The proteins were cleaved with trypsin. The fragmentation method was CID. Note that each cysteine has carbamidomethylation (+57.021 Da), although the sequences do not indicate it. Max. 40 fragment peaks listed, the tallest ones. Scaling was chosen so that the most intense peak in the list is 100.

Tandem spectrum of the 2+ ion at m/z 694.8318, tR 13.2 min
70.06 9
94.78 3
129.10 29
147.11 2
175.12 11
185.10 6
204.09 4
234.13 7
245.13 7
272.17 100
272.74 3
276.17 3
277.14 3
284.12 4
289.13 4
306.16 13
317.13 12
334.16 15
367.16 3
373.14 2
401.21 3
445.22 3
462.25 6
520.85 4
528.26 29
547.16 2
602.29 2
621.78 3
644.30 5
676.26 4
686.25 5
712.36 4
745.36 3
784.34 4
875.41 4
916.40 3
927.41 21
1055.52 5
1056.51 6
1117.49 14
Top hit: WFKPADEQDPR
Posterior probability: 0.99
Molecular formula: C63H89N17O19
Cleavages seen: 5 of 10
Cleavage: one end was not made by the enzyme
Stretches of unproven order: W1-F2, P4-D6, E7-D9
Ions assigned: 70.06 immonium P; 175.12 y1; 272.17 y2; 276.17 internal-FK; 284.12 internal-PAD; 306.16 a2; 334.16 b2; 373.14 internal-DEQ; 445.22 b3-NH3; 462.25 b3; 528.26 y9^2; 644.30 y5; 745.36 b6; 927.41 y8; 1055.52 y9; 1056.51 y9 13C; 1117.49 b9